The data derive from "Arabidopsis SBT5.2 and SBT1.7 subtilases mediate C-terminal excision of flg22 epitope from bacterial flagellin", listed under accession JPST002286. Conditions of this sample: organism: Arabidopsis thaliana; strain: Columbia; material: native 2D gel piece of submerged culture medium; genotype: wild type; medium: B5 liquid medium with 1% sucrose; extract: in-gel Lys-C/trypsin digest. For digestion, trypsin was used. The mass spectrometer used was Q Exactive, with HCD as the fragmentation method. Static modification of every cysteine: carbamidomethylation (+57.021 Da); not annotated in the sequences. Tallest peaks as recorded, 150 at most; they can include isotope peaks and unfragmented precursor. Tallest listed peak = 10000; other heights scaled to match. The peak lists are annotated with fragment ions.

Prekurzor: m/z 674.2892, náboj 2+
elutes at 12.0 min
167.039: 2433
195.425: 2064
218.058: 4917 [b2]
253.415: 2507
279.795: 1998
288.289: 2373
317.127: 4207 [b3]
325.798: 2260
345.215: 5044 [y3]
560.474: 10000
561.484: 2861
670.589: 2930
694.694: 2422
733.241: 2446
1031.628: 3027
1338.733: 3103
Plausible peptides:
1. CGVAM(ox)M(ox)ASYPTK | 90%
Modified residues: oxidation on M5 and oxidation on M6
Elemental formula: C55H90N14O19S3
Precursor error: -2.2 ppm
Explained intensity: 26%
Backbone bonds with an ion: 3 of 11
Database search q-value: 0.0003